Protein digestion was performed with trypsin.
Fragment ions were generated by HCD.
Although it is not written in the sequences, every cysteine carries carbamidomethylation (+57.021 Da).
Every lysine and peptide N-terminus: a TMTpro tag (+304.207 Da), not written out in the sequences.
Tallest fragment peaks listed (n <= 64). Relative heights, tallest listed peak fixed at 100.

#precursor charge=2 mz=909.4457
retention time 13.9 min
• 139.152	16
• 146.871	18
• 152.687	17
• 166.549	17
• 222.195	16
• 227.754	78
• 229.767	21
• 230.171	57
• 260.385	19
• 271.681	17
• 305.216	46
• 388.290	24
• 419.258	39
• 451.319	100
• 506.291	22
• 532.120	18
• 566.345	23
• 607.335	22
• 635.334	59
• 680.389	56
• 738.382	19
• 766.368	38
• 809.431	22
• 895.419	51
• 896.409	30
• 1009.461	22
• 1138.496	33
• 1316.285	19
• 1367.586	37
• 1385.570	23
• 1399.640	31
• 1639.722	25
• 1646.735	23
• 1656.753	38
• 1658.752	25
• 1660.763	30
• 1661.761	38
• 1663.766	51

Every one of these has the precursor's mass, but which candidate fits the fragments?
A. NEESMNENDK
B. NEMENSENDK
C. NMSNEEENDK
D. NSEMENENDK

Candidate D.

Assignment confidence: 0.99
Assignments:
m/z 451.319: y(1)
m/z 566.345: y(2)
m/z 680.389: y(3)
m/z 809.431: y(4)
m/z 1399.640: y(9)
m/z 419.258: b(1)
m/z 506.291: b(2)
m/z 635.334: b(3)
m/z 766.368: b(4)
m/z 895.419: b(5)
m/z 1009.461: b(6)
m/z 1138.496: b(7)
m/z 1367.586: b(9)
m/z 607.335: a(3)
m/z 738.382: a(4)
m/z 305.216: whole tag